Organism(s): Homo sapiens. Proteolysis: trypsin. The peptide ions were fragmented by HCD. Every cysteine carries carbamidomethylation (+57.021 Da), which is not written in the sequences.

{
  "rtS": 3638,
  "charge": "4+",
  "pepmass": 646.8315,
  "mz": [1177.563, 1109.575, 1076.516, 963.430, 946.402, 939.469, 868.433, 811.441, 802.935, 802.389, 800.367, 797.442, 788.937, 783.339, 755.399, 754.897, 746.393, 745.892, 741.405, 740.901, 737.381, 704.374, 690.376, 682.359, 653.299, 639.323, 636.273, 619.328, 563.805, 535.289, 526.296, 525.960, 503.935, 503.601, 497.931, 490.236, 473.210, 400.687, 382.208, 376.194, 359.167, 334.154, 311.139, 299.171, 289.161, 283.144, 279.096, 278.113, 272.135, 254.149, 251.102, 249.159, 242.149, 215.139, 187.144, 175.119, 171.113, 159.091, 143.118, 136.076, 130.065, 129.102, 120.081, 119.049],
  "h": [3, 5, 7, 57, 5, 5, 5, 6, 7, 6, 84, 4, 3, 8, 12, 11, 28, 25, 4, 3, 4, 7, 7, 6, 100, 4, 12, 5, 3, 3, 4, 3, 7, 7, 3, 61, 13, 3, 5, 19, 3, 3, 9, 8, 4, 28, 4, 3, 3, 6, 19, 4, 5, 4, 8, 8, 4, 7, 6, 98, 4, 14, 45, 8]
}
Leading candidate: DYKKFWAGLQGLTIYFYNSNR - confident, 99%
Molecular formula: C123H174N30O32; Calculated mass: 2583.2910 Da; Mass error: +2.3 ppm; Share of listed intensity explained: 89%; Bond coverage: 15 of 20; Protein match: Signal-transducing adaptor protein 2 (STAP2, Q9UGK3); Taxon: Homo sapiens; Neutral mass: 2583.297 Da; Order taken from the database: D1-Y2, G8-L9, Q10-L12
Matched peaks: y5 653.30, immonium Y 136.08, y6 800.37, y4 490.24, y7 963.43, immonium F 120.08, internal YF-CO 283.14, b13-H2O++ iso1 746.39, b13-H2O++ 745.89, y3 376.19, a2 251.10, y4-NH3 473.21, b13++ iso1 755.40, y5-NH3 636.27, b13++ 754.90, internal YF 311.14, y1 175.12, y6-NH3 783.34, internal LT-CO 187.14, internal GLQ 299.17, immonium W 159.09, b12++ 704.37, b13+++ iso1 503.94, b13+++ 503.60, y8 1076.52, b5 682.36, b14++ 811.44, internal GL-CO 143.12, b7 939.47, b9 1109.58, internal LQ 242.15, y7-NH3 946.40, b6 868.43, y2 289.16, internal LT 215.14, b2 279.10, b11-NH3++ 639.32, internal GL 171.11, y2-NH3 272.14, y3-NH3 359.17, y6++ 400.69, b4 535.29, y9 1177.56, internal YN 278.11, internal FW 334.15